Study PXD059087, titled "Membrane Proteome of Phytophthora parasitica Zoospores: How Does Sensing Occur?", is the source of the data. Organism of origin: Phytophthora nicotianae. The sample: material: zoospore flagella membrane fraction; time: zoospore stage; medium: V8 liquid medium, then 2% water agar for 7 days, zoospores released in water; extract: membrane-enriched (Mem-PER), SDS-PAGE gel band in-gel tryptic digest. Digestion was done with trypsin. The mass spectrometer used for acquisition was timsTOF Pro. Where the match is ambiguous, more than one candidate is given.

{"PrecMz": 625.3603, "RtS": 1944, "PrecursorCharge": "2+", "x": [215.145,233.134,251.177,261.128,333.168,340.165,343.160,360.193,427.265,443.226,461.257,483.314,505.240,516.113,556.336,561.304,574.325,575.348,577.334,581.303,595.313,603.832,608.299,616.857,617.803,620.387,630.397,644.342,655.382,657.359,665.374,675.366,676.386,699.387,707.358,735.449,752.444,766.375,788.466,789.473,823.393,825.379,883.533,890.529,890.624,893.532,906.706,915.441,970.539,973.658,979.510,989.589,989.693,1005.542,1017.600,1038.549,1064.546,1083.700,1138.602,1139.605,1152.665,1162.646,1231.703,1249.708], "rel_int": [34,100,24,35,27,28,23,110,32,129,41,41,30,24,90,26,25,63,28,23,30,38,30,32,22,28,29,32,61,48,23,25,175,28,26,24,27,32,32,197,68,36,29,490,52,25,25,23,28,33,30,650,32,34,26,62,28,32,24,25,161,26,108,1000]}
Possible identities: {"PYVTITLLDSK": "99%"}
Calculated mass: 1248.6966 Da; Matched intensity: 64%; Cleavages seen: 7 of 10; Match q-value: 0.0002; Measured neutral mass: 1248.706 Da; Order taken from the database: L8-K11
Marked peaks:
- 575.348: y5
- 676.386: y6
- 789.473: y7
- 890.529: y8
- 989.589: y9
- 1152.665: y10
- 261.128: b2
- 360.193: b3
- 574.325: b5
- 675.366: b6
- 788.466: b7
- 443.226: b4-H2O
- 657.359: b6-H2O
- 883.533: b8-H2O
- 1249.708: prec